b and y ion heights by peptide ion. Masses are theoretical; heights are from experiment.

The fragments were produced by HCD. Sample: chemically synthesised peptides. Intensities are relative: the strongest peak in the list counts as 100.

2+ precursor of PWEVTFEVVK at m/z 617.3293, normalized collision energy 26
284.1393 / 100 b2; 950.5193 / 90 y8; 413.1819 / 46 b3; 821.4767 / 38 y7
722.4083 / 36 y6; 147.1128 / 33 y1; 1136.5986 / 32 y9; 512.2504 / 20 b4
246.1812 / 14 y2; 621.3607 / 14 y5; 889.4091 / 12 b7; 613.2980 / 11 b5
568.8030 / 10 y9++; 345.2496 / 9 y3; 988.4775 / 8 b8; 474.2922 / 7 y4

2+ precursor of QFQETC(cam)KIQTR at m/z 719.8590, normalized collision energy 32
906.4825 / 100 y7; 1035.5251 / 86 y8; 1163.5837 / 82 y9; 805.4349 / 59 y6
404.2252 / 55 y3; 517.3093 / 50 y4; 655.8297 / 44 y10++; 645.4042 / 35 y5
582.2955 / 32 y9++; 276.1343 / 29 b2; 276.1666 / 23 y2; 175.1190 / 21 y1
518.2662 / 11 y8++; 453.7449 / 10 y7++; 533.2354 / 6 b4; 403.2211 / 4 y6++
1310.6521 / 3 y10; 634.2831 / 2 b5

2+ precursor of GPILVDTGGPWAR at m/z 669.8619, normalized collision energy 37
155.0815 / 100 b2; 744.3787 / 78 y7; 859.4057 / 72 y8; 958.4741 / 64 y9
268.1656 / 59 b3; 1071.5582 / 41 y10; 643.3311 / 21 y6; 175.1190 / 17 y1
381.2496 / 14 b4; 1184.6422 / 8 y11; 586.3096 / 8 y5; 529.2881 / 6 y4
246.1561 / 4 y2; 480.3181 / 2 b5; 432.2354 / 1 y3

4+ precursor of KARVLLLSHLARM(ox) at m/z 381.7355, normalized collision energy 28
465.9466 / 100 y12+++; 393.1915 / 61 y3; 506.2755 / 47 y4; 442.2676 / 32 y11+++
478.7709 / 16 y8++; 322.1709 / 15 y5++; 422.2289 / 14 y7++; 365.6869 / 12 y6++
253.6414 / 12 y4++; 509.8297 / 9 b9++; 441.3002 / 9 b8++; 340.2222 / 7 b9+++
397.7842 / 4 b7++; 643.3344 / 4 y5; 730.3665 / 3 y6; 166.0532 / 3 y1
390.2339 / 3 y10+++; 535.3130 / 2 y9++; 401.5959 / 2 b11+++; 881.5931 / 2 b8
681.4770 / 2 b6; 284.7001 / 2 b5++; 568.3929 / 1 b5; 843.4506 / 1 y7
584.8472 / 1 y10++; 794.5611 / 1 b7; 453.6296 / 1 b12+++

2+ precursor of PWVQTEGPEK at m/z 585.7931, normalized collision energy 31
887.4469 / 100 y8; 284.1393 / 75 b2; 1073.5262 / 40 y9; 788.3785 / 33 y7
430.2296 / 28 y4; 660.3199 / 24 y6; 383.2078 / 13 b3; 373.2082 / 10 y3
559.2722 / 10 y5; 511.2664 / 5 b4; 147.1128 / 5 y1; 741.3566 / 3 b6
798.3781 / 3 b7; 537.2667 / 1 y9++; 1024.4734 / 1 b9

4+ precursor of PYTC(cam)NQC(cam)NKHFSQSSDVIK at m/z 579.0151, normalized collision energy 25
684.9791 / 100 y17+++; 739.3335 / 78 y18+++; 652.2651 / 50 b16+++; 652.2690 / 50 b10++
648.3563 / 29 y6; 977.8940 / 27 b16++; 147.1128 / 25 y1; 863.4469 / 22 y8
775.3750 / 18 y13++; 1027.4282 / 17 b17++; 513.2152 / 17 b12+++; 261.1234 / 16 b2
776.4149 / 14 y7; 359.2653 / 12 y3; 484.2045 / 12 b11+++; 651.2965 / 11 y16+++
561.3243 / 10 y5; 260.1969 / 8 y2; 695.3597 / 8 y12++; 435.1817 / 7 b10+++
1010.5153 / 7 y9; 505.7613 / 6 y9++; 636.2446 / 6 b5; 362.1711 / 5 b3
725.8032 / 5 b11++; 522.2017 / 5 b4; 517.2524 / 4 y13+++; 555.9014 / 4 b13+++
896.4258 / 4 y15++; 769.3192 / 4 b12++; 432.2271 / 3 y8++; 976.4411 / 3 y16++
584.9121 / 3 b14+++

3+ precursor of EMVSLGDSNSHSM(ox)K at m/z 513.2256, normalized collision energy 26
589.7590 / 100 y11++; 489.7009 / 94 y9++; 546.2429 / 42 y10++; 639.2932 / 37 y12++
261.0904 / 13 b2; 978.3945 / 12 y9; 403.6767 / 8 y7++; 461.1902 / 5 y8++
381.1802 / 4 y3; 806.3461 / 4 y7; 360.1588 / 3 b3; 360.1607 / 3 y6++
605.2712 / 3 y5; 704.8134 / 2 y13++; 518.2391 / 2 y4; 719.3141 / 2 y6
921.3730 / 2 y8; 147.1128 / 2 y1; 294.1482 / 1 y2; 1091.4786 / 1 y10
447.1908 / 1 b4

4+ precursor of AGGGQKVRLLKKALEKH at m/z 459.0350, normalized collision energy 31
156.0768 / 100 y1; 588.0319 / 62 y16+++; 569.0247 / 32 y15+++; 427.2664 / 20 y7++
560.0211 / 17 b16+++; 129.0659 / 16 b2; 412.9348 / 11 b12+++; 597.3355 / 10 y5
554.8511 / 8 b11++; 550.0175 / 6 y14+++; 284.1717 / 6 y2; 526.2984 / 6 y4
517.3228 / 6 b15+++; 363.2189 / 5 y6++; 618.8986 / 5 b12++; 436.6139 / 4 b13+++
299.1714 / 4 y5++; 413.2143 / 3 y3; 186.0873 / 3 b3; 598.3307 / 3 b7
725.4304 / 3 y6; 731.9827 / 3 y12++; 531.0104 / 3 y13+++; 488.3242 / 2 y12+++
667.9352 / 2 y11++; 474.3085 / 2 b14+++; 263.6528 / 2 y4++; 243.1088 / 1 b4
796.0120 / 1 y13++; 853.5254 / 1 y7; 299.6690 / 1 b7++; 710.9592 / 1 b14++
445.6259 / 1 y11+++; 377.7196 / 1 b8++; 285.1800 / 1 y7+++; 412.6031 / 1 y10+++
618.4009 / 1 y10++; 434.2616 / 1 b9++; 540.3504 / 1 y9++; 1108.6949 / 1 b11
1236.7899 / 1 b12; 824.5226 / 1 y14++; 371.1674 / 1 b5; 483.8084 / 1 y8++

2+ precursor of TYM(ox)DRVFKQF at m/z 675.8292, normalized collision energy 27
593.2897 / 100 b9++; 1057.5135 / 100 b8; 929.4186 / 44 b7; 294.1448 / 34 y2
422.2398 / 20 y3; 1086.5400 / 16 y8; 782.3502 / 15 b6; 529.2604 / 13 b8++
265.1183 / 13 b2; 625.3054 / 12 y9++; 543.7737 / 9 y8++; 824.4777 / 9 y6
166.0863 / 9 y1; 939.5047 / 8 y7; 569.3082 / 7 y4; 683.2817 / 5 b5
527.1806 / 5 b4; 412.1537 / 2 b3